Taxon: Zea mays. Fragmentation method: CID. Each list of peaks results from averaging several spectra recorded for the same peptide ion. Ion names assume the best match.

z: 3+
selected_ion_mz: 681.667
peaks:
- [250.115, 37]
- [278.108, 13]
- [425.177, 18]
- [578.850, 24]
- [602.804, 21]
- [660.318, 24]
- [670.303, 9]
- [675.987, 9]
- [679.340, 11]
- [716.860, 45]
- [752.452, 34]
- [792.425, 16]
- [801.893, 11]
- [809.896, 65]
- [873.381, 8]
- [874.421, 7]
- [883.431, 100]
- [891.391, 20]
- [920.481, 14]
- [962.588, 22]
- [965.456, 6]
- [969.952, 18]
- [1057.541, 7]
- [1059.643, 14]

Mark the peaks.
- 679.340: y(5)
- 792.425: y(6) +L
- 920.481: y(7) +Q
- 1057.541: y(8) +H
- 602.804: y(9)++ +F
- 660.318: y(10)++ +D
- 716.860: y(11)++ +L
- 809.896: y(12)++ +W
- 883.431: y(13)++ +F
- 278.108: b(2) +NY
- 425.177: b(3) +F
- 874.421: y(13)-H2O++
- 250.115: a(2)
- 675.987: parent-NH3+++

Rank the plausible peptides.
NYFWLDFHQLNNIYR, firm, 99%